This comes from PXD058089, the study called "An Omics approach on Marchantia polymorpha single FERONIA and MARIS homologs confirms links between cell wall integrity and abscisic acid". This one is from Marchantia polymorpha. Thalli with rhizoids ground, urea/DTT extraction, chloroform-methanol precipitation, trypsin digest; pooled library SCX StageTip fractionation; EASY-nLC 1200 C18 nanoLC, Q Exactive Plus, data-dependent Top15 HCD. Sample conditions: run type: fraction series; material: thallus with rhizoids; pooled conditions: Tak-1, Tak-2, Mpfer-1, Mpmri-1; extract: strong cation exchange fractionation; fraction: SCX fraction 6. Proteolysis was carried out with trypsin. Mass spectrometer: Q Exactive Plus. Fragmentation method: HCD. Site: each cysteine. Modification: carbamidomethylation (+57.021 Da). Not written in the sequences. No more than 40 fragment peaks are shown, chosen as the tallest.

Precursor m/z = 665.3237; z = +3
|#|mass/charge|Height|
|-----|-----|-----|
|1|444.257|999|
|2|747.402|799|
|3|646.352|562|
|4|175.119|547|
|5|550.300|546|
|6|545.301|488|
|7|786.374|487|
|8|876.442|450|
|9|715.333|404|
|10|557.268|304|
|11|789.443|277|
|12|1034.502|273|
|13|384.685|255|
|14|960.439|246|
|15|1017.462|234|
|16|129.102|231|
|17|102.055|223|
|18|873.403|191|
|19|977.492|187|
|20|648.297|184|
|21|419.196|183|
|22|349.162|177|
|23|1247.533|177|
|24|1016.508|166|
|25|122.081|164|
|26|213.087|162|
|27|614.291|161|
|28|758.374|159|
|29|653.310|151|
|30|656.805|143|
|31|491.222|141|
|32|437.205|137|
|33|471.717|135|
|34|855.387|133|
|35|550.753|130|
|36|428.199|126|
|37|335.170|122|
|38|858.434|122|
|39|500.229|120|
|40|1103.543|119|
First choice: RTPSDGTASSGTETTTPTAR [90%]
PTMs: none | Theoretical neutral mass: 1992.9348 Da | Explained intensity: 79% | Bonds covered: 13 of 19 | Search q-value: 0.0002 | Species: Marchantia polymorpha | Measured neutral mass: 1992.949 Da | Stretches of unproven order: R1-D5, P17-A19
Annotated peaks:
y1+ 175.119
y4+ 444.257
y5+ 545.301
y6+ 646.352
y7+ 747.402
y8+ 876.442
y9+ 977.492
y10+ 1034.502
b5+ 557.268
b6+ 614.291
b7+ 715.333
b8+ 786.374
b9+ 873.403
b9++ 437.205
b10+ 960.439
b11+ 1017.462
b13+ 1247.533
y8-H2O+ 858.434
y10-H2O+ 1016.508
y11-H2O+ 1103.543
b7-H2O++ 349.162
b8-H2O++ 384.685
b9-H2O+ 855.387
b9-H2O++ 428.199
b10-H2O++ 471.717
b11-H2O++ 500.229
b12-H2O++ 550.753
a8+ 758.374
Imm-E 102.055